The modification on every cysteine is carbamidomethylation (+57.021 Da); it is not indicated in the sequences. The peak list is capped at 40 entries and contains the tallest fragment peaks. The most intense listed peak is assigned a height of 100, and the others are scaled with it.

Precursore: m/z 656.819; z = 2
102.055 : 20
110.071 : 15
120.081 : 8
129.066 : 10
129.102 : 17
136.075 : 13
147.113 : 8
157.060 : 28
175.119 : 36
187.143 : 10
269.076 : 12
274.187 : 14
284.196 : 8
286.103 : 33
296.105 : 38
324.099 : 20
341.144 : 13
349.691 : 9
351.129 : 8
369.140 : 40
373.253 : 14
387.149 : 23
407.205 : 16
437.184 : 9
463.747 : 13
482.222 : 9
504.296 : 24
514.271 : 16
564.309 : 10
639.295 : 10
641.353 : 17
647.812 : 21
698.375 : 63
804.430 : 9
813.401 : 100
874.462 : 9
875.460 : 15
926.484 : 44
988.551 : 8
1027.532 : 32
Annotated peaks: 175.119 y1 +R, 274.187 y2 +V, 373.253 y3 +V, 504.296 y4 +M, 641.353 y5 +H, 698.375 y6 +G, 349.691 y6++, 813.401 y7 +D, 407.205 y7++, 926.484 y8 +L, 463.747 y8++, 1027.532 y9 +T, 514.271 y9++, 157.060 b1 +[Formyl]-Q, 286.103 b2 +E, 387.149 b3 +T, 269.076 b2-NH3, 369.140 b3-H2O, 482.222 b4-H2O, 129.066 a1, 647.812 parent-H2O++, 102.055 Imm-E, 110.071 Imm-H
Assignment: [Formyl]-QETLDGHMVVR (probable)
Share of listed intensity explained: 74%; Bonds covered: 10 of 10; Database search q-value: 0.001

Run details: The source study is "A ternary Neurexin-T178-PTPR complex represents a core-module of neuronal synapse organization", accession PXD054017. Organisms in this study: Mus musculus and Rattus norvegicus. Conditions of this sample: material: brain membrane fraction; treatment: none (input membranes); method: Q Exactive HF-X, HCD top25. The protein sample was treated with trypsin for digestion. Precursors were fragmented using HCD.